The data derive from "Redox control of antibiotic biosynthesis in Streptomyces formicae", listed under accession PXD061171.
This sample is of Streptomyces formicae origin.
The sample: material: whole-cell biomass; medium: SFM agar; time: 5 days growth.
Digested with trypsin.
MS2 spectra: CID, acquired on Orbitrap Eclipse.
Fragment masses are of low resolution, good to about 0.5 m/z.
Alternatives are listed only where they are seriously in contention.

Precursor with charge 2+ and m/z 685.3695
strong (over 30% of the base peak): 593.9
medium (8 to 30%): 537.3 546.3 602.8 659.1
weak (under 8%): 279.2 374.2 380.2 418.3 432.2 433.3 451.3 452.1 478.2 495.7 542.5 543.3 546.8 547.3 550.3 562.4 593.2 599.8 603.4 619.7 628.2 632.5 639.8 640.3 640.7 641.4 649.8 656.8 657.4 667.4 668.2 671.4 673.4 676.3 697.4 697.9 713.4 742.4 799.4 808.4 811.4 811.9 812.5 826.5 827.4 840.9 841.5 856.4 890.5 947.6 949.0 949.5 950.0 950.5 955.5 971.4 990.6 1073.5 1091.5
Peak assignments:
* 279.2 = y2+
* 380.2 = y3+
* 543.3 = y4+
* 562.4 = b2+
* 676.3 = parent-H2O++
* 808.4 = y7+
* 827.4 = b5+
* 990.6 = b6+
* 1073.5 = b7-H2O+
* 1091.5 = b7+
Candidates: {"[TMTpro]-QEPPAYTLF": "85%"}
Modified residues: a TMTpro tag on the N-terminus; Elemental formula: C59[13C]7H97N11[15N]2O18; Calculated monoisotopic mass: 1368.7250 Da; Precursor mass error: -0.4 ppm; Share of listed intensity explained: 11%; Backbone bonds with an ion: 4 of 8; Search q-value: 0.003; Protein: Glycogen debranching enzyme (KY5_2555c, A0A291Q7W4); Protein's organism: Streptomyces formicae; Cleavage: one end was not made by the enzyme